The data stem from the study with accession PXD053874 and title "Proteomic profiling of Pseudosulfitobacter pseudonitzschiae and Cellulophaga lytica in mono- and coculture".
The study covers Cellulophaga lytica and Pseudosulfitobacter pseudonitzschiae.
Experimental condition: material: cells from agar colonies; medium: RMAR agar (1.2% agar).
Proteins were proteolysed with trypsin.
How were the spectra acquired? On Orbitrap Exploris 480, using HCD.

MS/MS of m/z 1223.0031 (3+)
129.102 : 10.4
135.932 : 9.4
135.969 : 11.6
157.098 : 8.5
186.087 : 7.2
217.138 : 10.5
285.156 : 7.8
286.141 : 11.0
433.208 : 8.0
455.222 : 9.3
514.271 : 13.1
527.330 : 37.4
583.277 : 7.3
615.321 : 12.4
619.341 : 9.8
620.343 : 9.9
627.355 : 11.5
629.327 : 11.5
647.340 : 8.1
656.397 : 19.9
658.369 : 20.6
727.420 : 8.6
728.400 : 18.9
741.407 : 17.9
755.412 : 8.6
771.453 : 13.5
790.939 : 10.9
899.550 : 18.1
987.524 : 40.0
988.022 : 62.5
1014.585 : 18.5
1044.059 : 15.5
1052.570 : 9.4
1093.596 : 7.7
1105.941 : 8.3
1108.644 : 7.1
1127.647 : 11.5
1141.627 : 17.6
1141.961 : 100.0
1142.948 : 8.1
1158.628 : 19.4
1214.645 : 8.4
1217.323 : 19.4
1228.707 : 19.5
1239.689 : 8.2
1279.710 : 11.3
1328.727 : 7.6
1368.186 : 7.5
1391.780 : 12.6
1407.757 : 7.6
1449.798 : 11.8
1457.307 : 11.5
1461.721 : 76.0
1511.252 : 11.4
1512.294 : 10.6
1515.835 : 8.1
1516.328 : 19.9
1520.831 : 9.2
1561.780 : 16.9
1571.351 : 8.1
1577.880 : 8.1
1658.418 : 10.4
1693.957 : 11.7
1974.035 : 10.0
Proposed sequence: MLPTALQQKDLLEVLPEVEQYTIDKLMPAIAR (near certain, 99%)
Molecular formula: C165H276N40O49S2 | Monoisotopic mass: 3665.9776 Da | Bond coverage: 17 of 31 | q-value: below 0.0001 | Protein's organism: Cellulophaga lytica | Precursor neutral mass: 3665.987 Da
Peak labels: 217.14 is a2 | 514.27 is b5 | 527.33 is y5 | 620.34 is b11²⁺ | 627.36 is b6 | 658.37 is y6 | 727.42 is a7 | 741.41 is b13²⁺ | 755.41 is b7 | 771.45 is y7 | 790.94 is b14²⁺ | 899.55 is y8 | 987.52 is y17²⁺ | 988.02 is y17²⁺ iso1 | 1014.59 is y9 | 1044.06 is y18²⁺ | 1093.60 is y19²⁺ | 1127.65 is y10 | 1141.63 is y30³⁺ | 1217.32 is prec-NH3³⁺ | 1228.71 is y11 | 1239.69 is b11 | 1328.73 is y23²⁺ | 1391.78 is y12 | 1512.29 is y26-NH3²⁺ | 1520.83 is y26²⁺ | 1693.96 is b15 | 1974.04 is y17